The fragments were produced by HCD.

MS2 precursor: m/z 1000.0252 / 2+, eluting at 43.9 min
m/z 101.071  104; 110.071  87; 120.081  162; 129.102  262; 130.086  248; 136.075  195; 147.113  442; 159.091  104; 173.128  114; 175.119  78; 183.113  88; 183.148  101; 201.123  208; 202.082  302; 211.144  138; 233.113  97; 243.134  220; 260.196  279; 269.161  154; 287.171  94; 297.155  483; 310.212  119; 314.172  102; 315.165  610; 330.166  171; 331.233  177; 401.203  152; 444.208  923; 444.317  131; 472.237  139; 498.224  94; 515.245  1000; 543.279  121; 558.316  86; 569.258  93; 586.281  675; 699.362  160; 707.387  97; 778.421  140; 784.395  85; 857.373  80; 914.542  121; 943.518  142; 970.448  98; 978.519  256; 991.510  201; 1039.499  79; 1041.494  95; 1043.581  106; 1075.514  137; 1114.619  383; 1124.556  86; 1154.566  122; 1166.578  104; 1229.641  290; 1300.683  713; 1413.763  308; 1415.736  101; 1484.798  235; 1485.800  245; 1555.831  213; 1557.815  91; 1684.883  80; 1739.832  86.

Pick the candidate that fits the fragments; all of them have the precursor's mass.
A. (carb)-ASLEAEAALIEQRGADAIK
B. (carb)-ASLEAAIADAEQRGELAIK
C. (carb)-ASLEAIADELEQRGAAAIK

Choice B ((carb)-ASLEAAIADAEQRGELAIK).

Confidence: 0.99
Fragment matches:
* 101.071 = imm(Q)
* 129.102 = y1-H2O
* 130.086 = y1-NH3
* 147.113 = y1
* 173.128 = SL-CO internal
* 183.113 = SL-H2O internal
* 201.123 = SL internal
* 202.082 = b2
* 243.134 = LE internal
* 260.196 = y2
* 287.171 = a3
* 297.155 = b3-H2O
* 314.172 = LEA internal
* 315.165 = b3
* 330.166 = SLE internal
* 331.233 = y3
* 401.203 = SLEA internal
* 444.208 = b4
* 444.317 = y4
* 515.245 = b5
* 586.281 = b6
* 699.362 = b7
* 707.387 = y13(2+)
* 778.421 = y15(2+)
* 914.542 = y8
* 991.510 = parent-NH3(2+)
* 1043.581 = y9
* 1114.619 = y10
* 1229.641 = y11
* 1300.683 = y12
* 1413.763 = y13
* 1484.798 = y14
* 1485.800 = y14 isotope
* 1555.831 = y15
* 1684.883 = y16